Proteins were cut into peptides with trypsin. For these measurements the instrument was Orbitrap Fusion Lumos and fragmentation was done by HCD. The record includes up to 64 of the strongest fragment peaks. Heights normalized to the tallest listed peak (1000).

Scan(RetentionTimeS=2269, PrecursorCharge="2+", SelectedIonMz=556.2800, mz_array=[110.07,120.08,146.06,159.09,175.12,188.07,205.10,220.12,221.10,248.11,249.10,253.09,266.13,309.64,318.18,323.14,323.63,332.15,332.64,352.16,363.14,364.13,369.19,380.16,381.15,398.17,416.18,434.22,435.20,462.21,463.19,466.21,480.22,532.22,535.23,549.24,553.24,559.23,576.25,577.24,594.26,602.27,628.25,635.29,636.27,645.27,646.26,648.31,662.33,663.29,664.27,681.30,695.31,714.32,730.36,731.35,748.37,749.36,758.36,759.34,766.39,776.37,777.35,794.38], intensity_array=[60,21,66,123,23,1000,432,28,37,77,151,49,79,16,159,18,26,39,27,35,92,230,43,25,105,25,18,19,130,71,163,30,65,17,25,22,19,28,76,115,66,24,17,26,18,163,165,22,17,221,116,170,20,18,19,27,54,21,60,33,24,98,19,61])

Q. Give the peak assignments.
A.
| m/z | ion |
|---|---|
| 205.10 | y1 +W |
| 318.18 | y2 +L |
| 266.13 | b2 +QH |
| 381.15 | b3 +D |
| 480.22 | b4 +V |
| 594.26 | b5 +N |
| 681.30 | b6 +S |
| 794.38 | b7 +I |
| 248.11 | b2-H2O |
| 249.10 | b2-NH3 |
| 363.14 | b3-H2O |
| 364.13 | b3-NH3 |
| 462.21 | b4-H2O |
| 463.19 | b4-NH3 |
| 576.25 | b5-H2O |
| 577.24 | b5-NH3 |
| 663.29 | b6-H2O |
| 664.27 | b6-NH3 |
| 332.15 | b6-H2O 2+ |
| 332.64 | b6-NH3 2+ |
| 776.37 | b7-H2O |
| 777.35 | b7-NH3 |
| 766.39 | a7 |
| 253.09 | internal HD |
| 352.16 | internal HDV |
| 416.18 | internal DVNS |
| 466.21 | internal HDVN |
| 110.07 | immonium H |
| 159.09 | immonium W |

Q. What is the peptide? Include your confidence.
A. QHDVNSILW
Chance of being right: 0.99
Also possible: none

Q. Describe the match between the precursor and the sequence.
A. With a calculated m/z of 556.2802, the error comes to -0.3 ppm.